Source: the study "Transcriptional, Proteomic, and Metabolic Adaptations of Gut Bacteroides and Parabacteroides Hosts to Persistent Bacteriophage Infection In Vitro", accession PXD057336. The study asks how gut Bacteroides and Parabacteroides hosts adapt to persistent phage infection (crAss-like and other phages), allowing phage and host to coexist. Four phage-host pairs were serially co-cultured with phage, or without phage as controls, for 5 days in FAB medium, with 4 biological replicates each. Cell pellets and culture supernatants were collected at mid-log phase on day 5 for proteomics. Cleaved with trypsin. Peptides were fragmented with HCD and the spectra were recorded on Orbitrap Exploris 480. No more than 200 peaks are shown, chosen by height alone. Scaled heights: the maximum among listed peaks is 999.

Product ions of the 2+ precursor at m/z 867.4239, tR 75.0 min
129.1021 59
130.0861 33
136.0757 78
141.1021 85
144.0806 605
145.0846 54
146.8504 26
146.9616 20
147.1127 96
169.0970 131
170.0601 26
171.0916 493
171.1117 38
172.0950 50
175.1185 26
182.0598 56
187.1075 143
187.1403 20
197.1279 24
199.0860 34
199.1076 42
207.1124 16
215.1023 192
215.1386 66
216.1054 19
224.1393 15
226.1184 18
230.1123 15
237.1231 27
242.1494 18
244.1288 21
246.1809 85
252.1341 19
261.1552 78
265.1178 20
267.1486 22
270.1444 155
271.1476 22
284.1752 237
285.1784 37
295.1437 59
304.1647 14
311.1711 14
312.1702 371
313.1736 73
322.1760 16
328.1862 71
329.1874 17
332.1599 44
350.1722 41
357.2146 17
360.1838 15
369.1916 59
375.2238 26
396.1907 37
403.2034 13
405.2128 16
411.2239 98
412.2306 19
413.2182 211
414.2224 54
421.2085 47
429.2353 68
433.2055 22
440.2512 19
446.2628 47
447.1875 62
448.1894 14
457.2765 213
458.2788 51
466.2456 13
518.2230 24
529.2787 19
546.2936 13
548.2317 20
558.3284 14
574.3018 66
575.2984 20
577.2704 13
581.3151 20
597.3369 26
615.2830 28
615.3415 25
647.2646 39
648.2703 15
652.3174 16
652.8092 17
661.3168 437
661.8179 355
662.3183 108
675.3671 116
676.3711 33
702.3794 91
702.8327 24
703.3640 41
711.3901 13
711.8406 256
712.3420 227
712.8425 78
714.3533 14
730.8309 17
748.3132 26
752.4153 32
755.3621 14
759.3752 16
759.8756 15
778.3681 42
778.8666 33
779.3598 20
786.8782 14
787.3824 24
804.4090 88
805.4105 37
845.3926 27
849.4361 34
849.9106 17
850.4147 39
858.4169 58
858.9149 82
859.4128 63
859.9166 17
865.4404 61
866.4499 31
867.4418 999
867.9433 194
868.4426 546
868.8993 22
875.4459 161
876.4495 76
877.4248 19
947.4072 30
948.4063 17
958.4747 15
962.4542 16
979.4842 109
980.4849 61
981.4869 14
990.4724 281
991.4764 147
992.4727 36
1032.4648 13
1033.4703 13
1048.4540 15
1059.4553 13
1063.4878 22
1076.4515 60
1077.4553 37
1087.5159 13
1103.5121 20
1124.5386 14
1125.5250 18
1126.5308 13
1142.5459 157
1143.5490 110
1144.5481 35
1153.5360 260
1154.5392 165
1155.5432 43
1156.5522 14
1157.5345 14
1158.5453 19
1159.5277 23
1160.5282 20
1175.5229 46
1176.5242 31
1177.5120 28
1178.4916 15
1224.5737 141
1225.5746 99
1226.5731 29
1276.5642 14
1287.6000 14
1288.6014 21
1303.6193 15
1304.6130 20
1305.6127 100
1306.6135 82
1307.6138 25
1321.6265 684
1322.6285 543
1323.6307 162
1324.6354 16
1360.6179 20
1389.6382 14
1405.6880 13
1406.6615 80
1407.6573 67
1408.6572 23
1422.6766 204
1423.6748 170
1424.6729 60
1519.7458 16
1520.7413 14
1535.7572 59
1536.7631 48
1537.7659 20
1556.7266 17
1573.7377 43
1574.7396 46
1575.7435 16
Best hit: DVLTYYNYSGTPVNK (near certain, 99%)
Modifications: none
Share of listed intensity explained: 19%
Residues the ladder does not order: D1-V2, P12-V13
Identified fragments: 129.1021 -> y1-18, 130.0861 -> y1-17, 136.0757 -> imm Y, 147.1127 -> y1, 187.1075 -> a2, 215.1023 -> b2, 216.1054 -> b2 isotope, 244.1288 -> y2-17, 261.1552 -> y2, 311.1711 -> int. PVN, 328.1862 -> b3, 329.1874 -> b3 isotope, 411.2239 -> b4-18, 412.2306 -> b4-18 isotope, 429.2353 -> b4, 440.2512 -> y4-17, 457.2765 -> y4, 458.2788 -> y4 isotope, 558.3284 -> y5, 597.3369 -> y6-18, 615.3415 -> y6, 702.3794 -> y7, 755.3621 -> b6, 858.4169 -> prec-18^2, 858.9149 -> prec-17^2, 859.4128 -> prec-17^2 isotope, 859.9166 -> prec-17^2 2nd isotope, 865.4404 -> y8, 866.4499 -> y8 isotope, 962.4542 -> y9-17, 979.4842 -> y9, 980.4849 -> y9 isotope, 981.4869 -> y9 2nd isotope, 1032.4648 -> b8, 1033.4703 -> b8 isotope, 1124.5386 -> y10-18, 1125.5250 -> y10-17, 1126.5308 -> y10-17 isotope, 1142.5459 -> y10, 1143.5490 -> y10 isotope, 1144.5481 -> y10 2nd isotope, 1287.6000 -> y11-18, 1288.6014 -> y11-18 isotope, 1305.6127 -> y11, 1306.6135 -> y11 isotope, 1307.6138 -> y11 2nd isotope, 1389.6382 -> y12-17, 1406.6615 -> y12, 1407.6573 -> y12 isotope, 1408.6572 -> y12 2nd isotope, 1519.7458 -> y13, 1520.7413 -> y13 isotope